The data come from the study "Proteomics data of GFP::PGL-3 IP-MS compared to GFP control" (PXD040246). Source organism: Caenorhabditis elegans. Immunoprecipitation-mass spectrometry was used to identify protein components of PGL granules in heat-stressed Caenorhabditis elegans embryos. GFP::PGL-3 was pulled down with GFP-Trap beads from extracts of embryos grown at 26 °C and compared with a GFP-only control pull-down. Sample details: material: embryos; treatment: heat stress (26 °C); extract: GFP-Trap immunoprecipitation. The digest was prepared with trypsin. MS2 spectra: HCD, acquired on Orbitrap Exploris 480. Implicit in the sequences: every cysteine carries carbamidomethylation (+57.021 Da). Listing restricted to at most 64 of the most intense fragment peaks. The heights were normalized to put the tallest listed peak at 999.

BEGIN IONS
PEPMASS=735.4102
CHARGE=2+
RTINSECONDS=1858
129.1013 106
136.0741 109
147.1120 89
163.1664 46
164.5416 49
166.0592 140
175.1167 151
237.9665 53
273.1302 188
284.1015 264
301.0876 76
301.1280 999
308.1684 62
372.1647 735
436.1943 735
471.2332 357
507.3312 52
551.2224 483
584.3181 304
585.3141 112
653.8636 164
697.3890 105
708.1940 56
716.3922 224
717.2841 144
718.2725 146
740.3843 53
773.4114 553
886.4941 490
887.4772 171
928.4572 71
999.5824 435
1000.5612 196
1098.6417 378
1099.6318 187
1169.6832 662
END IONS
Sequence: YHAVIIGPNGSTIK
Confidence: 0.99
PTMs: none | Molecular formula: C67H108N18O19 | Precursor error: +1.4 ppm | Cleavages seen: 7 of 13 | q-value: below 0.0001 | Protein match: K Homology domain-containing protein (imph-1, K8FE02) | Taxon: Caenorhabditis elegans
Interpreted peaks: 301.13 [b2], 372.16 [b3], 1169.68 [y12], 773.41 [y8], 886.49 [y9], 999.58 [y10], 1098.64 [y11], 471.23 [b4], 584.32 [b5], 716.39 [y7], 273.13 [a2], 136.07 [immonium Y], 129.10 [y1-H2O], 147.11 [y1], 308.17 [int HAV]